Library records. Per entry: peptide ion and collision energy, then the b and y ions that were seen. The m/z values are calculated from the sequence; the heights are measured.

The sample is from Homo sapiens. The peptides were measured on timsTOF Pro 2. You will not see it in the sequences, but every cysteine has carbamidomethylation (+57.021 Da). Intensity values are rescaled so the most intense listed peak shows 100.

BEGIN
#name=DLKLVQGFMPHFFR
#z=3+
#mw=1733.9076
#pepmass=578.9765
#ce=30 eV
M/Z,RA,Annotation
322.19,55,y_2
352.19,47,y_5^2+
357.21,12,b_3
377.73,50,b_7^2+
417.71,47,y_6^2+
469.26,100,y_3
470.30,25,b_4
569.37,24,b_5
606.31,23,y_4
633.32,40,y_10^2+
689.86,21,y_11^2+
697.42,10,b_6
703.37,79,y_5
834.41,20,y_6
901.51,10,b_8
981.48,11,y_7
1038.50,30,y_8
1166.56,20,y_9
1265.62,10,y_10
END

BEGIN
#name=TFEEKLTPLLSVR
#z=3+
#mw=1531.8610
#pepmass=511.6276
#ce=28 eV
M/Z,RA,Annotation
342.72,36,y_6^2+
361.22,36,y_3
425.22,24,b_7^2+
473.75,27,b_8^2+
474.30,54,y_4
513.84,81,y_9^2+
578.36,85,y_10^2+
587.39,26,y_5
684.44,100,y_6
748.39,11,b_6
785.49,38,y_7
849.44,29,b_7
898.57,29,y_8
1155.71,32,y_10
END

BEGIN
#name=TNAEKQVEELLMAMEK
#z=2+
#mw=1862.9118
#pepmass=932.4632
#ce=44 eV
M/Z,RA,Annotation
276.16,13,y_2
287.14,35,b_3
407.20,15,y_3
416.18,59,b_4
478.23,100,y_4
544.27,87,b_5
609.27,33,y_5
672.33,32,b_6
722.36,72,y_6
771.40,60,b_7
964.48,43,y_8
1029.48,31,b_9
1093.53,32,y_9
1142.57,49,b_10
1192.60,17,y_10
1255.65,29,b_11
1320.65,13,y_11
1386.69,60,b_12
1448.75,33,y_12
1457.73,29,b_13
END